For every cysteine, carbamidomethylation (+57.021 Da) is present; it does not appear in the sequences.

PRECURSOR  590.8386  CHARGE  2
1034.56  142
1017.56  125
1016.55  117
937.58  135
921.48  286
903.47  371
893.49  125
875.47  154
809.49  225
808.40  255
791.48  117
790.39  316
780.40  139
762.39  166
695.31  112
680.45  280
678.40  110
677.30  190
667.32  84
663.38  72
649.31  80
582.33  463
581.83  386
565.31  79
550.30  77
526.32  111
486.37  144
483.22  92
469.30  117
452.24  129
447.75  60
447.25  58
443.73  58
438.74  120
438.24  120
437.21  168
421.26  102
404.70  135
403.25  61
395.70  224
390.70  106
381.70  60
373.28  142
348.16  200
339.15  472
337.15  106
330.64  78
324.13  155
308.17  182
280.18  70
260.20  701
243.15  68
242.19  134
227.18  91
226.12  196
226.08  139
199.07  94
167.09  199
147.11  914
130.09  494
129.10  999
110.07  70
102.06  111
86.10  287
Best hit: none found
Neutral mass: 1179.663 Da

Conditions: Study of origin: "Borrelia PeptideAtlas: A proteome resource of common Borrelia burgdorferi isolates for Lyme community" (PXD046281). The sample was obtained from Borreliella burgdorferi. Conditions of this sample: run type: fraction series; strain: B31-5A4; extract: total proteome, high pH reversed-phase fractionation; fraction: fraction 12.